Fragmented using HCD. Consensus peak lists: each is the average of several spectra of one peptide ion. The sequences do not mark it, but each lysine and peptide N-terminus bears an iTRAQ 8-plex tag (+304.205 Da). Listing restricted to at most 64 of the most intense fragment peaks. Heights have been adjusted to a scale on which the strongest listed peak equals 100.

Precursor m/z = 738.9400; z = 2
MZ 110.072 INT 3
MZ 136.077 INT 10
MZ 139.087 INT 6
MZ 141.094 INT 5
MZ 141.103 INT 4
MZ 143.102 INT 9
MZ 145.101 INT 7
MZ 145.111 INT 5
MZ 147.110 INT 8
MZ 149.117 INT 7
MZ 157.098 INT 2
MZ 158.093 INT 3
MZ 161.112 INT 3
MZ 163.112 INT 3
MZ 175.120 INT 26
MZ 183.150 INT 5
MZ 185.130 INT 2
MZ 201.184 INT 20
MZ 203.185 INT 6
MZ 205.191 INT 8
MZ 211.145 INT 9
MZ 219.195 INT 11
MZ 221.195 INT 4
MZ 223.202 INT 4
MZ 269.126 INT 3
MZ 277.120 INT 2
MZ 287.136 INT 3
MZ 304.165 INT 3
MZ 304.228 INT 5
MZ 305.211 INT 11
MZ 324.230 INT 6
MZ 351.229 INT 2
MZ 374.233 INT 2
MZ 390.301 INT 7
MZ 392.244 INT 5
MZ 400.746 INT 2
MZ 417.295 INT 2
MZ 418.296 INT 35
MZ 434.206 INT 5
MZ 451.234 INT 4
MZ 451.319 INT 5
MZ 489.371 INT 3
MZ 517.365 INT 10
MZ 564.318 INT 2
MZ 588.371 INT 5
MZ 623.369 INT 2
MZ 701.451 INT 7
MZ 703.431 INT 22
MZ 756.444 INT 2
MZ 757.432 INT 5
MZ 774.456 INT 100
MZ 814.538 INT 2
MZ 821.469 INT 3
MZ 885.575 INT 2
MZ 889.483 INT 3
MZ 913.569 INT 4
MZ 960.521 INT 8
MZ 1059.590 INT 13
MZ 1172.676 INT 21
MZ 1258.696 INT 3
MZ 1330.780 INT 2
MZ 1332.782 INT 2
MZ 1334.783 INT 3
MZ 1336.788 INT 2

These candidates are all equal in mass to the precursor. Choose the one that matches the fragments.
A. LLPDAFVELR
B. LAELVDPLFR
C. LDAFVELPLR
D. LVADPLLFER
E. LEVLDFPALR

The answer is LVADPLLFER, option D. Per candidate, the matched b and y ions number 3 for A, 3 for B, 3 for C, 12 for D and 3 for E.

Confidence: confident, 99%
Annotated peaks:
158.093	y1-NH3
175.120	y1
183.150	int. PL-CO
211.145	int. PL
277.120	int. FE
287.136	y2-NH3
304.165	y2
305.211	whole tag
324.230	int. PLL
390.301	a1
418.296	b1
434.206	y3-NH3
451.234	y3
489.371	a2
517.365	b2
564.318	y4
703.431	b4
756.444	y6-H2O
757.432	y6-NH3
774.456	y6
885.575	a6
889.483	y7
913.569	b6
960.521	y8
1059.590	y9